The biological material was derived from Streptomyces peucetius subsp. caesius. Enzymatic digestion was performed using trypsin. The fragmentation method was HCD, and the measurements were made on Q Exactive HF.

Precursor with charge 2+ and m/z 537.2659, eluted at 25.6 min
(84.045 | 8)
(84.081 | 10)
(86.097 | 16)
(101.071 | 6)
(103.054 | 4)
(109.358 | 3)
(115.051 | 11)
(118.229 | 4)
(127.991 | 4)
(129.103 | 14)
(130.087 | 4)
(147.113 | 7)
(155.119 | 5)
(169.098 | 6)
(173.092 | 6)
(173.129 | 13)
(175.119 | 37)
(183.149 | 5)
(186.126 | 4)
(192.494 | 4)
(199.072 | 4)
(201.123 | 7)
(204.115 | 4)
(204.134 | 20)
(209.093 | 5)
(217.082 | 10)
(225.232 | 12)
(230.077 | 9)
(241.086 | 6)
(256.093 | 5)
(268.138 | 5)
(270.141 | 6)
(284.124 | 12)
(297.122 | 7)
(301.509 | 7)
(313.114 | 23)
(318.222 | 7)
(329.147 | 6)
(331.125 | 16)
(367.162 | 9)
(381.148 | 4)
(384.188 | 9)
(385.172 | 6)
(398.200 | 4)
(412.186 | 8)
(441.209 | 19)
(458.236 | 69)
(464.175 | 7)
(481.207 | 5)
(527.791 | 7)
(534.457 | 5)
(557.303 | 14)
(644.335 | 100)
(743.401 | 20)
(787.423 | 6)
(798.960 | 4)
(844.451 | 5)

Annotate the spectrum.
644.335 is y6+; 458.236 is y4+; 175.119 is y1+; 313.114 is b4-H2O+; 743.401 is y7+; 441.209 is y4-NH3+; 331.125 is b4+; 557.303 is y5+; 173.129 is internal TV-CO; 284.124 is internal PGE; 115.051 is b2+; 217.082 is internal DT; 230.077 is b3+; 412.186 is b5-H2O+; 84.045 is immonium E-H2O; 201.123 is internal TV; 844.451 is y8+; 199.072 is internal DT-H2O

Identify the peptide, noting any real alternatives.
GGDTVSVPGER
Reliability: 99%

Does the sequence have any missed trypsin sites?
The peptide contains none.

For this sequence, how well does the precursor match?
From the calculated m/z, 537.2647, an error of +2.2 ppm follows.

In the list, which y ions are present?
y1, y4, y5, y6, y7 and y8.